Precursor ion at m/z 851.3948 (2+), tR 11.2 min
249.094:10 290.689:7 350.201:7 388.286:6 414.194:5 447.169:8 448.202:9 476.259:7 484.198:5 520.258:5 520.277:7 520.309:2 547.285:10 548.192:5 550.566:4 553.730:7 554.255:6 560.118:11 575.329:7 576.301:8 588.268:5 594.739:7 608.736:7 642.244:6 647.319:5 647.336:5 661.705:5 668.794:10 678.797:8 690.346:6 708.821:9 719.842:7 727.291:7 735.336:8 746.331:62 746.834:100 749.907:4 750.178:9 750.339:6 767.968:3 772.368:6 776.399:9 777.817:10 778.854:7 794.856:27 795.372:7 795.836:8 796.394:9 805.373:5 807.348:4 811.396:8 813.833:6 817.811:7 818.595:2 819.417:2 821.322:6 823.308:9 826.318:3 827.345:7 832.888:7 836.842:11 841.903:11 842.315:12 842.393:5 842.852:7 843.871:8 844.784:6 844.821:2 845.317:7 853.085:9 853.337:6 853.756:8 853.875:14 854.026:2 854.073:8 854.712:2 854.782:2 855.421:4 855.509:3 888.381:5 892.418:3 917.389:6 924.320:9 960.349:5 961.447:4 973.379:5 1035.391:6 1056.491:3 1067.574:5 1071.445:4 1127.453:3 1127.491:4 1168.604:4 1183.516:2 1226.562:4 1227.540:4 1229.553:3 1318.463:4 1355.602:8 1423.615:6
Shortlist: {"LPHQVDDSYAGPSTSK": 0.99}
Calculated monoisotopic mass: 1700.8006 Da; Precursor mass error: -15.0 ppm; Bonds covered: 10 of 15; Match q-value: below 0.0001; Observed mass: 1700.775 Da
Annotation: y6 576.301, y7 647.336, y11 1127.491, y12 1226.562, y14(2+) 746.331, y15(2+) 794.856, b4 476.259, b5 575.329, b6 690.346, b7 805.373, b8 892.418, b11 1183.516, y13-H2O(2+) 668.794, precursor-H2O(2+) 842.393, y14(2+) M+1 746.834

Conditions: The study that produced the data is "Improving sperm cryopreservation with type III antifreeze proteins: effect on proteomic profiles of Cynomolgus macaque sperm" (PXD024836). The study asks how antifreeze protein III (AFP III) protects cynomolgus macaque sperm during cryopreservation. Sperm proteomes of three groups were compared: fresh sperm, sperm frozen-thawed without AFP III, and sperm frozen-thawed with 0.1 µg/ml AFP III. Sample conditions: organism: Macaca fascicularis; material: sperm. Protein digestion was performed with trypsin. Run on timsTOF Pro.